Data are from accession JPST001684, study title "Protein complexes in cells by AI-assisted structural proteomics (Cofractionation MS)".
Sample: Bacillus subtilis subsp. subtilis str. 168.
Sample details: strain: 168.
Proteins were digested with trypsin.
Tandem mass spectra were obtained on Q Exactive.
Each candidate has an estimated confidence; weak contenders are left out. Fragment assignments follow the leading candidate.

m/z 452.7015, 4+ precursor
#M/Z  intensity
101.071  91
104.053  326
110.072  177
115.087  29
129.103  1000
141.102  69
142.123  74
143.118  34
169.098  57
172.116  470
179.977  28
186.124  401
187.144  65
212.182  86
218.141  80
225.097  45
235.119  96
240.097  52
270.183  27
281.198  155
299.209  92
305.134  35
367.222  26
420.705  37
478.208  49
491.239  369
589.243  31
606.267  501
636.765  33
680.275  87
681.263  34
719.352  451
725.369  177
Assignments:
725.369  y_6
420.705  y_7++
478.208  y_8++
636.765  y_11++
680.275  y_12++
187.144  a_2
110.072  immonium H
Interpretation: LTPHSSDDDDSSYRGR (confidence 0.90)
Explained intensity: 12%
Backbone bonds with an ion: 5 of 15
Organism: Bacillus subtilis
Observed mass: 1806.777 Da